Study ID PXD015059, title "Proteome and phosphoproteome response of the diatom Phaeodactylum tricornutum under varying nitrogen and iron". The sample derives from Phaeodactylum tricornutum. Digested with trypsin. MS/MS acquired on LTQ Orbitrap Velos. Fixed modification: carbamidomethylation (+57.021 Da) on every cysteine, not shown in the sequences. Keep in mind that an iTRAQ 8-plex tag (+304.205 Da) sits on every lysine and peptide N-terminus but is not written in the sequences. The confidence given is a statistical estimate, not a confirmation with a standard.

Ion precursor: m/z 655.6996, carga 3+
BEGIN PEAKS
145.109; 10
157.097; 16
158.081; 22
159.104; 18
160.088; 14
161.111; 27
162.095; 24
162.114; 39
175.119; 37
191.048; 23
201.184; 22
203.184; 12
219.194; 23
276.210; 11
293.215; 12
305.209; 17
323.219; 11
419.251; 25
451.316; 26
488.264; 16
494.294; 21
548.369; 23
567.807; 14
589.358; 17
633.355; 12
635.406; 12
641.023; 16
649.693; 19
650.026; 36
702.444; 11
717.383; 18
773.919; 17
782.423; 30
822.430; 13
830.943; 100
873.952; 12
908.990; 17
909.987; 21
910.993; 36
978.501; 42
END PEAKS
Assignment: NLGIERPTYTNLNR - confident, 99%
Modifications: only the fixed ones
Elemental formula: C78[13C]7H141N26[15N]O26
Calculated mass: 1964.0746 Da
Precursor mass error: +1.2 ppm
Intensity explained: 32%
Cleavages seen: 8 of 13
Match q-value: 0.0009
Order not shown by the fragments: P7-N11, L12-N13
Peaks accounted for: y8+ (978.50), y1+ (175.12), precursor-NH3+++ (650.03), b11++ (782.42), b1+ (419.25), b6++ (494.29), precursor-H2O+++ (649.69), y12++ (717.38), y13++ (773.92), b3+ (589.36), y9++ (567.81), b4+ (702.44)